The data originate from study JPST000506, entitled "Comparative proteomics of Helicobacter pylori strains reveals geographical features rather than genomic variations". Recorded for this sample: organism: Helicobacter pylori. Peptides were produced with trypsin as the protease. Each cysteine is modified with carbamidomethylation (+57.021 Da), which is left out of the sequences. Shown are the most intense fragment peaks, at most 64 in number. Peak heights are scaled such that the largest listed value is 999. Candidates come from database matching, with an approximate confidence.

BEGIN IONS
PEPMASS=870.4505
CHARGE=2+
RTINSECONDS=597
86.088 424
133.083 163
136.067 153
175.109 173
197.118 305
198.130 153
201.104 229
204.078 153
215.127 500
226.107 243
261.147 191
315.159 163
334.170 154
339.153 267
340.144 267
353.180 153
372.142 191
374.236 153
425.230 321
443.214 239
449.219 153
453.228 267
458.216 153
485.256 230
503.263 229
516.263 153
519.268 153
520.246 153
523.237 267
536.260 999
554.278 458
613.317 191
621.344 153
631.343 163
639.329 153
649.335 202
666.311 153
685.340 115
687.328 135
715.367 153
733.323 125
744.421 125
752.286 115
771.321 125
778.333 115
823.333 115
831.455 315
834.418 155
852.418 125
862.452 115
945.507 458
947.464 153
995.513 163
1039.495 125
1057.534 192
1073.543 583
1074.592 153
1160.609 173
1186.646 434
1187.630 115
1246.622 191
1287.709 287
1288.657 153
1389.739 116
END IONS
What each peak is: 340.14 b3, 374.24 y3, 453.23 b4, 554.28 b5, 631.34 y5, 744.42 y6, 831.46 y7, 945.51 y8, 1073.54 y9, 1186.65 y10, 1287.71 y11
Likeliest peptide: (-17.03)-QDLLTLQNSLQELNK
Match probability: 99%
PTMs: cyclisation to pyroglutamate on the N-terminus
Chemical formula: C75H126N20O27
Monoisotopic mass: 1738.9101 Da
Precursor mass error: -13.6 ppm
Share of listed intensity explained: 25%
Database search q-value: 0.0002
Neutral mass: 1738.886 Da
Order not fixed by the main ion series: Q1-L3, Q11-E12, L13-K15